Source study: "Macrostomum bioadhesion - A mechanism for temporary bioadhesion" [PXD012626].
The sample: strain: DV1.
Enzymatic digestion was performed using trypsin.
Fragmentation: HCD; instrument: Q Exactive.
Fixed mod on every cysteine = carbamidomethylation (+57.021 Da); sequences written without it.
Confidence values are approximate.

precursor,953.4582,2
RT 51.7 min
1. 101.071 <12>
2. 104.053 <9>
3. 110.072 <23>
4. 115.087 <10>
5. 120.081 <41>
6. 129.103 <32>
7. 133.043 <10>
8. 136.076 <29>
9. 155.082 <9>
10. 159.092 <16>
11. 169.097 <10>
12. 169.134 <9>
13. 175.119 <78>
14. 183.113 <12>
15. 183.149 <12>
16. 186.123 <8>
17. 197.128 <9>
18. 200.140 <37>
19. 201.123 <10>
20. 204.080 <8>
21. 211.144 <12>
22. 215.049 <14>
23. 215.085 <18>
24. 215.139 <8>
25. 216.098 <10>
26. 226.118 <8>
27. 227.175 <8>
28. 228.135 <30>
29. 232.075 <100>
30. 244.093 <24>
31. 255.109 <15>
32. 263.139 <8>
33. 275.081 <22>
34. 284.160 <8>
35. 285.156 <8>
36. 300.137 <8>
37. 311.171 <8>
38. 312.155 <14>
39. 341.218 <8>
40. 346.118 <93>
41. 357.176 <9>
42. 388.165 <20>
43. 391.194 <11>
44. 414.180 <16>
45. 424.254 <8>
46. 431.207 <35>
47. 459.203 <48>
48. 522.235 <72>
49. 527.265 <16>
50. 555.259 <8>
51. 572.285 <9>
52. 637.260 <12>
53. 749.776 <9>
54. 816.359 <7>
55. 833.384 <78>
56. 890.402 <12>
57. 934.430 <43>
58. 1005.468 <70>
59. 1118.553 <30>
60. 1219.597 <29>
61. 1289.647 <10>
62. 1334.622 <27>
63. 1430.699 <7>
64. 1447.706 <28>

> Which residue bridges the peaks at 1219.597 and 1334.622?
The interval measures 115.025 and matches aspartate (D), residue mass 115.027.

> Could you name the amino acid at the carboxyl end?
R, that is, arginine.

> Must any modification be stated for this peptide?
No reportable modification.

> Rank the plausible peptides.
ACNILDTLATPVDMTDR, probability 99%

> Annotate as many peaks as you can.
y1 = 175.119 | y3 = 391.194 | y4 = 522.235 | y5 = 637.260 | y7 = 833.384 | y8 = 934.430 | y9 = 1005.468 | y10 = 1118.553 | y11 = 1219.597 | y12 = 1334.622 | y13 = 1447.706 | b2 = 232.075 | b3 = 346.118 | b4 = 459.203 | b5 = 572.285 | y7-NH3 = 816.359 | b5-NH3 = 555.259 | a2 = 204.080 | a4 = 431.207 | PV-CO internal = 169.134 | PV internal = 197.128 | NI-CO internal = 200.140 | TL internal = 215.139 | IL internal = 227.175 | NI internal = 228.135 | CN internal = 275.081 | PVD internal = 312.155 | NIL internal = 341.218 | CNI internal = 388.165 | immonium M = 104.053 | immonium C(cam) = 133.043